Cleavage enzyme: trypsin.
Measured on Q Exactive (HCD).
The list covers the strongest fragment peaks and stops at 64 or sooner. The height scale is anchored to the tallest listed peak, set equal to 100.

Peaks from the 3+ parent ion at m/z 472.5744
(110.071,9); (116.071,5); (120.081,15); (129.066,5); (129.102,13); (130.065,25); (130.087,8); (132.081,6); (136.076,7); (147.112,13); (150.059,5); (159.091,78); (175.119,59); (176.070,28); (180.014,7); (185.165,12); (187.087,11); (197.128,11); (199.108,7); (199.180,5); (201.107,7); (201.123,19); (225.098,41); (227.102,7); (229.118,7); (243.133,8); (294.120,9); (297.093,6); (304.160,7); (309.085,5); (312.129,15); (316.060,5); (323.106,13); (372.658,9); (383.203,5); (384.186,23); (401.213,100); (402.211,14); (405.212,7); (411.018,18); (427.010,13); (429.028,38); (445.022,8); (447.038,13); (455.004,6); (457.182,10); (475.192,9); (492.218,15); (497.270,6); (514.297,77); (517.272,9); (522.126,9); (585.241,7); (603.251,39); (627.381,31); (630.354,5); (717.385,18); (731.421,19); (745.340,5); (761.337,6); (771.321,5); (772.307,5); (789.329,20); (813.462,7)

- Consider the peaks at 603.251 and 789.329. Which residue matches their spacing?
  Difference 186.078, in line with tryptophan (W) (residue mass 186.079).

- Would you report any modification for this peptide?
  Nope.

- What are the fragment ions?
  imm H (110.071); imm Y (136.076); imm W (159.091); y1 (175.119); int. PE-CO (199.108); y3++ (201.107); b2 (225.098); int. PE (227.102); b3-H2O (294.120); y2 (304.160); b3 (312.129); y3-H2O (383.203); y3-NH3 (384.186); y3 (401.213); b4-H2O (457.182); b4 (475.192); y4-NH3 (497.270); y4 (514.297); b5-H2O (585.241); b5 (603.251); y5 (627.381); a6 (761.337); b6-H2O (771.321); b6-NH3 (772.307); b6 (789.329); y6 (813.462)

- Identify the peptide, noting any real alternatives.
  SHSYQWLLPER
Posterior probability: 0.99

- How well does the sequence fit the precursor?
  The theoretical m/z is 472.5737, which gives an error of +1.4 ppm.

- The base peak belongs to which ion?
  You are looking at y3 at m/z 401.213, which corresponds to the last 3 residues (PER), charge 1+.